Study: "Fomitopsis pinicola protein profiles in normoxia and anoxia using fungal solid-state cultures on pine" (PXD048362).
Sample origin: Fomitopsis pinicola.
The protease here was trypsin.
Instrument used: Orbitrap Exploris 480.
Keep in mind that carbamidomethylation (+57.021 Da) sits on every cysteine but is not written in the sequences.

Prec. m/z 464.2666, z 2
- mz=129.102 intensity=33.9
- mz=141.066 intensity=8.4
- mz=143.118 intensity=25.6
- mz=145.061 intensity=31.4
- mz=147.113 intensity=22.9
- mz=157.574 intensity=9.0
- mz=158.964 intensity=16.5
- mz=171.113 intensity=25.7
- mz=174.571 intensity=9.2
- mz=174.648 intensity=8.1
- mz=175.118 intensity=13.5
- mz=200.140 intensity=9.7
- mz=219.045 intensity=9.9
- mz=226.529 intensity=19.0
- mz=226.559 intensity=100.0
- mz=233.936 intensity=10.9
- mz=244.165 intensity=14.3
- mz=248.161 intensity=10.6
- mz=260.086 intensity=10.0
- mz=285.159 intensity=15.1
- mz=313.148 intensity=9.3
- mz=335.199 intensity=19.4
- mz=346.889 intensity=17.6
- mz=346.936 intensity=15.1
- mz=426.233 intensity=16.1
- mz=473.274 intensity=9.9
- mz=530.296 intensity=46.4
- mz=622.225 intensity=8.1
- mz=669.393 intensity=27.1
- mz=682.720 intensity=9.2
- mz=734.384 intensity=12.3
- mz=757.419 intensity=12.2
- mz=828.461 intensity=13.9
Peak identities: 129.102 y1-18, 143.118 a2, 147.113 y1, 171.113 b2, 248.161 y2, 285.159 b3, 473.274 y4, 530.296 y5, 757.419 y7, 828.461 y8
Interpretation: VANIGPQTK
How sure: 0.99
PTMs: none | Theoretical neutral mass: 926.5185 Da | Error: +0.1 ppm | Explained intensity: 35% | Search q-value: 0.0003 | Stretches of unproven order: P6-Q7